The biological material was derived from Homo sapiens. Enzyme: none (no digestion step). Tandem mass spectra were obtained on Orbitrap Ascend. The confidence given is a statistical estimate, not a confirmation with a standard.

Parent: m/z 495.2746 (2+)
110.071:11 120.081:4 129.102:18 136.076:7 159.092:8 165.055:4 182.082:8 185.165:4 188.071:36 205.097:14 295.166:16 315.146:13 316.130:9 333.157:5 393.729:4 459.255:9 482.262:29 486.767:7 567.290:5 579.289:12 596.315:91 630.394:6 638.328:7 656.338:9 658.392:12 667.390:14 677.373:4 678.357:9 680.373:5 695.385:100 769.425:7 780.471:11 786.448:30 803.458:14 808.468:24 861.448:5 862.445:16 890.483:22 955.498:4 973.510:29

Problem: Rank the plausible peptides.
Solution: KGSSVHVLY, 0.99

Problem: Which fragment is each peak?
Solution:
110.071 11 imm H
120.081 4 unknown
129.102 18 unknown
136.076 7 imm Y
159.092 8 unknown
165.055 4 unknown
182.082 8 y1
185.165 4 unknown
188.071 36 unknown
205.097 14 unknown
295.166 16 y2
315.146 13 unknown
316.130 9 unknown
333.157 5 unknown
393.729 4 unknown
459.255 9 b5
482.262 29 unknown
486.767 7 parent-NH3++
567.290 5 unknown
579.289 12 b6-NH3
596.315 91 b6
630.394 6 unknown
638.328 7 unknown
656.338 9 unknown
658.392 12 unknown
667.390 14 a7
677.373 4 b7-H2O
678.357 9 b7-NH3
680.373 5 unknown
695.385 100 b7
769.425 7 unknown
780.471 11 a8
786.448 30 unknown
803.458 14 unknown
808.468 24 b8
861.448 5 y8
862.445 16 unknown
890.483 22 unknown
955.498 4 unknown
973.510 29 unknown

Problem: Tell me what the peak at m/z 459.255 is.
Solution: At m/z 459.255: b5, corresponding to the first 5 residues (KGSSV), charge 1+.

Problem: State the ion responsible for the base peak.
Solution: m/z 695.385 is due to b7, that is, the first 7 residues (KGSSVHV), charge 1+.

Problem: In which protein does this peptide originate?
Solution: Lysosomal alpha-mannosidase (MAN2B1, O00754), residues 345 to 353.